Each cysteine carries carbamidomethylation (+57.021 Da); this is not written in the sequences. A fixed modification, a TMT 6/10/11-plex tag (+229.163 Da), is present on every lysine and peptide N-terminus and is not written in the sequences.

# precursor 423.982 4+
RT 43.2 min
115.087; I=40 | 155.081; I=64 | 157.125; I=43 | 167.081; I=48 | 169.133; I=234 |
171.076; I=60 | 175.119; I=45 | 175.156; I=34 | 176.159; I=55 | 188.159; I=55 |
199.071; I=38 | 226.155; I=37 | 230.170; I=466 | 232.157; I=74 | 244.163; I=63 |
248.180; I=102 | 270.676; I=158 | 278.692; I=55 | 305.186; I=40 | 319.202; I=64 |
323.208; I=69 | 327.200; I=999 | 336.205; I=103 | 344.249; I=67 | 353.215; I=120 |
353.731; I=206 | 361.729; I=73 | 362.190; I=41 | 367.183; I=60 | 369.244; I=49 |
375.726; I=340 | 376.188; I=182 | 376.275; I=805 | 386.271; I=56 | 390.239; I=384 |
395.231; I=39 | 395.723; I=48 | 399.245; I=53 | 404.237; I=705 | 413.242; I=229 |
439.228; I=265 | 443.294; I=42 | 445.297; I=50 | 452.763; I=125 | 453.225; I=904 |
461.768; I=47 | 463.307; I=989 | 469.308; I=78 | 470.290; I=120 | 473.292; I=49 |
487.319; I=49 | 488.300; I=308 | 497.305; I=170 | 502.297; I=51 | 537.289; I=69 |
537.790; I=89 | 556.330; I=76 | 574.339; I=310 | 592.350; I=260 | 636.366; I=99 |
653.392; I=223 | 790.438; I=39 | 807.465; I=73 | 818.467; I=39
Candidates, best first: {"RTPS[Phospho]PGPVESK": "99%"}
Chemical formula: C65[13C]8H124N17[15N]2O24P
Matched intensity: 64%
Cleavages seen: 7 of 10
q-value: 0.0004
Neutral mass: 1691.899 Da
Ions assigned: 155.081 is int(PG), 230.170 is tag ion, 232.157 is y2(2+), 244.163 is b2(2+), 327.200 is b4-98(2+), 367.183 is b4-18(2+), 375.726 is b5-98(2+), 376.188 is b4(2+), 376.275 is y1, 386.271 is b1, 404.237 is b6-98(2+), 445.297 is y2-18, 452.763 is b7-98(2+), 453.225 is b6(2+), 463.307 is y2, 469.308 is b2-18, 470.290 is b2-17, 487.319 is b2, 502.297 is b8-98(2+), 574.339 is y3-18, 592.350 is y3, 653.392 is b4-98, 807.465 is b6-98

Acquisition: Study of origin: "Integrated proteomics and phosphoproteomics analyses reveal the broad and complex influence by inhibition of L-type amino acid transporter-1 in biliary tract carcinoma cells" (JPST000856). The sample was prepared from Homo sapiens. Sample conditions: strain: KKU-213; material: biliary tract cancer cells; extract: IMAC phosphopeptide enrichment. The proteins underwent trypsin digestion. Data were collected on Q Exactive.